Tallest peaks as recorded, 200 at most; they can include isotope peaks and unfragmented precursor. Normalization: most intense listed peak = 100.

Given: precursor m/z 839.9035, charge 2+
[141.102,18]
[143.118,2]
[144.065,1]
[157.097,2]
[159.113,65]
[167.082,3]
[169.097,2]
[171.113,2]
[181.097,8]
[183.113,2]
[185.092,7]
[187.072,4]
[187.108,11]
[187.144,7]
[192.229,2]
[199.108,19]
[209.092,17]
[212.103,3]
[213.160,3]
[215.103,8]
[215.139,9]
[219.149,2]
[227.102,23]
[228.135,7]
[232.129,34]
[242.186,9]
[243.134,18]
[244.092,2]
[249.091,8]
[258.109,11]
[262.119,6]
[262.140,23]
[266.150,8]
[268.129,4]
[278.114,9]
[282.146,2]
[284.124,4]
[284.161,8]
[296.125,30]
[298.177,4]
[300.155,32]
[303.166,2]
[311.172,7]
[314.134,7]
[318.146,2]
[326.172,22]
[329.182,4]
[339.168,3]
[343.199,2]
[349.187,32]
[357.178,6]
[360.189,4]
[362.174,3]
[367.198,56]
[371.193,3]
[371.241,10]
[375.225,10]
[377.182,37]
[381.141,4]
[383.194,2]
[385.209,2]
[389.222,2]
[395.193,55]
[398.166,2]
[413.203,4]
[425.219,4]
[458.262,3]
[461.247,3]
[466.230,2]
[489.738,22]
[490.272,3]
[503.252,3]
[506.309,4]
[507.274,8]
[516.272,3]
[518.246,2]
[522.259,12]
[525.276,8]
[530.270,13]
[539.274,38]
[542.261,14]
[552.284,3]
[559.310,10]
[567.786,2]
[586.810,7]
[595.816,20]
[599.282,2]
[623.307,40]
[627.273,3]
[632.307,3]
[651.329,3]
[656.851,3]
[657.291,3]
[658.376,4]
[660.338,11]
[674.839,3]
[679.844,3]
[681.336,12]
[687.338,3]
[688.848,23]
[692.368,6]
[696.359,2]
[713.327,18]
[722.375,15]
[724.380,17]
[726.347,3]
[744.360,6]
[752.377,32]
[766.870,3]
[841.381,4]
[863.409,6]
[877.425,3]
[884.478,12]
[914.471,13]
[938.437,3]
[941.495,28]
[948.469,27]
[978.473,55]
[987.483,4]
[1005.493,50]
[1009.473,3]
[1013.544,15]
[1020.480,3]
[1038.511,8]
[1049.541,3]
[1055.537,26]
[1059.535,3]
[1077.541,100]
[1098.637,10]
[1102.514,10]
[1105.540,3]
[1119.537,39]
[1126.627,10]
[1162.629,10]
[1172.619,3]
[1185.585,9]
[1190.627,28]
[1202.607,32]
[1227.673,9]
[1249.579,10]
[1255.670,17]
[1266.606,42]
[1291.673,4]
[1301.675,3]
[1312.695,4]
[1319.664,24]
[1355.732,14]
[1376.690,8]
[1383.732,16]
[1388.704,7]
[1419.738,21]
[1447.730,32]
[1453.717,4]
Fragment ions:
- 199.108: a2
- 209.092: b2-H2O
- 227.102: b2
- 262.140: y2
- 266.150: internal-PSV-H2O
- 284.124: internal-GPE
- 284.161: internal-PSV
- 296.125: b3-H2O
- 314.134: b3
- 326.172: internal-PEV
- 362.174: internal-TM[+15.9949]L
- 375.225: y3
- 383.194: internal-GPEV
- 385.209: a4
- 389.222: internal-M[+15.9949]LK
- 395.193: b4-H2O
- 398.166: internal-NGPE
- 413.203: b4
- 458.262: y4-CH4SO
- 466.230: y8-NH3(2+)
- 490.272: internal-TM[+15.9949]LK
- 503.252: y9(2+)
- 522.259: y4
- 542.261: b5-H2O
- 559.310: y5-CH4SO
- 623.307: y5
- 657.291: b6-NH3
- 658.376: y6-CH4SO
- 687.338: internal-PEVTM[+15.9949]L
- 713.327: b7-H2O
- 722.375: y6
- 766.870: y14-NH3(2+)
- 884.478: y8-CH4SO
- 941.495: y9-CH4SO
- 948.469: y8
- 987.483: y9-H2O
- 1005.493: y9
- 1055.537: y10-CH4SO
- 1102.514: y10-NH3
- 1119.537: y10
- 1202.607: y11-CH4SO
- 1249.579: y11-NH3
- 1266.606: y11
- 1301.675: y12-CH4SO
- 1388.704: y13-CH4SO
Suggested sequence: EPSVFNGPEVTM[+15.9949]LKD
Estimated confidence: near certain, 99%
Modified residues: oxidation on M12
Elemental formula: C73H115N17O26S
Calculated monoisotopic mass: 1677.7920 Da
Share of listed intensity explained: 36%
Protein's organism: Mus musculus
Neutral mass: 1677.792 Da
Order not shown by the fragments: E1-P2, P8-E9, K14-D15

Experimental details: The peptides under study were measured in the absence of a protease digestion step. Mass spectrometer used: Q Exactive.